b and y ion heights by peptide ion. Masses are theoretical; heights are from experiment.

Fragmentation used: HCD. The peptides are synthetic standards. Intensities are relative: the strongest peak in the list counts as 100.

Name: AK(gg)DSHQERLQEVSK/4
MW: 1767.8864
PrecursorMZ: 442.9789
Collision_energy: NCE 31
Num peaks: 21
147.113 24 y1
234.145 29 y2
327.154 4 b5^2
333.213 11 y3
418.558 25 y10^3
430.253 5 y7^2
447.569 86 y11^3
462.256 6 y4
479.567 9 b11^3
485.911 100 y12^3
494.775 23 y8^2
541.601 7 b13^3
558.804 71 y9^2
566.624 10 y13^3
590.314 4 y5
627.333 21 y10^2
654.326 6 b10^2
670.849 35 y11^2
718.847 22 b11^2
728.363 90 y12^2
768.382 7 b12^2

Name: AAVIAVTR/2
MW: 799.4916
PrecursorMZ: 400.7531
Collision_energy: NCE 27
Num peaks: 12
143.081 19 b2
175.119 8 y1
242.150 31 b3
276.167 4 y2
280.182 4 y5^2
329.716 2 y6^2
355.234 3 b4
375.235 18 y3
446.272 100 y4
559.356 88 y5
658.425 28 y6
729.462 3 y7

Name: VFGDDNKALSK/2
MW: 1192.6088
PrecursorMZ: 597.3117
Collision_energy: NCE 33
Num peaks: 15
147.113 19 y1
234.145 24 y2
247.144 16 b2
388.219 4 y7^2
418.266 16 y4
445.733 4 y8^2
474.243 23 y9^2
546.361 4 y5
547.777 63 y10^2
660.404 9 y6
775.431 12 y7
847.394 5 b8
890.458 10 y8
947.479 100 y9
1094.548 29 y10

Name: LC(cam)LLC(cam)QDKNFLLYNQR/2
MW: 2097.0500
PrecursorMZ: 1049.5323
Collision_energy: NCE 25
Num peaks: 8
387.206 100 b3
417.220 50 y3
580.284 100 y4
693.368 50 y5
912.975 50 y14^2
1067.563 50 y8
1195.658 100 y9
1598.774 50 y12